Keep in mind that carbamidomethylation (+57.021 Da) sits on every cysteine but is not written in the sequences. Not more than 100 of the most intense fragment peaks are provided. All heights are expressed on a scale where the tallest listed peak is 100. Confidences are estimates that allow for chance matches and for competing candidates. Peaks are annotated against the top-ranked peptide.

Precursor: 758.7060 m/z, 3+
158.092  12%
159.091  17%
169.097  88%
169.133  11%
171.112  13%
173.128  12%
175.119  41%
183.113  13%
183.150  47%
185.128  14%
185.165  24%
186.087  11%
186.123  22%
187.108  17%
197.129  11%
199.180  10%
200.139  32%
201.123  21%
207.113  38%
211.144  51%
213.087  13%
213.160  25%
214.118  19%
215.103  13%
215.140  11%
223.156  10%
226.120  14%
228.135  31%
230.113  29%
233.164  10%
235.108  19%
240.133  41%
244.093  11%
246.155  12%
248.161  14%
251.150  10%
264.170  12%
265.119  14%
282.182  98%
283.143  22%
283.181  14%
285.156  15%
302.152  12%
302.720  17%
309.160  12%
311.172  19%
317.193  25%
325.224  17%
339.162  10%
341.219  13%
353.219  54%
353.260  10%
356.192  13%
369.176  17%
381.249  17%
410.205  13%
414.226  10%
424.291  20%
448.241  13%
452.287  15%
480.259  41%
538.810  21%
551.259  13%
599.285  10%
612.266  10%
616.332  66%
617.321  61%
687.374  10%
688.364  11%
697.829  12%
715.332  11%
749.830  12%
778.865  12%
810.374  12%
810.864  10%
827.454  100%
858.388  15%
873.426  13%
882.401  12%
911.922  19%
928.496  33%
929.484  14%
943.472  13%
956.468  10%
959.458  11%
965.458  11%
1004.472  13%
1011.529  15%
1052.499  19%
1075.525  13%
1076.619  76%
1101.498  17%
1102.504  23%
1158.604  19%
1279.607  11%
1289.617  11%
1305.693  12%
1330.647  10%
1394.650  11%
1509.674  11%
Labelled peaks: 158.092 y(1)-NH3, 169.097 b(2), 175.119 y(1), 246.155 y(2), 264.170 b(3)-H2O, 282.182 b(3), 285.156 internal AVN, 309.160 y(5)++, 317.193 y(3), 325.224 a(4), 353.219 b(4), 356.192 internal AVNA, 381.249 internal PLAV, 414.226 y(7)++, 424.291 a(5), 452.287 b(5), 480.259 y(4), 617.321 y(5), 697.829 y(12)++, 810.374 y(14)-H2O++, 810.864 y(14)-NH3++, 827.454 y(7), 911.922 y(16)++, 928.496 y(8), 1052.499 b(11), 1075.525 y(9), 1158.604 y(10)-CH4SO, 1330.647 y(12)-CH4SO, 1394.650 y(12), 1509.674 y(13)
Sequences that fit:
1. APLAVNAQDGDFM[Oxidation]TPLHYAAR (99%)
Modified residues: oxidation on M13; Theoretical neutral mass: 2273.0899 Da; Precursor mass error: +2.8 ppm; Matched intensity: 40%; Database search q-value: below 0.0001; Neutral mass: 2273.096 Da

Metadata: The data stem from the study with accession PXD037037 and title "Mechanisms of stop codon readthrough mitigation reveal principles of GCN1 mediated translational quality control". Organisms in this study: Caenorhabditis elegans and Homo sapiens. The sample was digested using trypsin. Instrument = Q Exactive HF; fragmentation = HCD.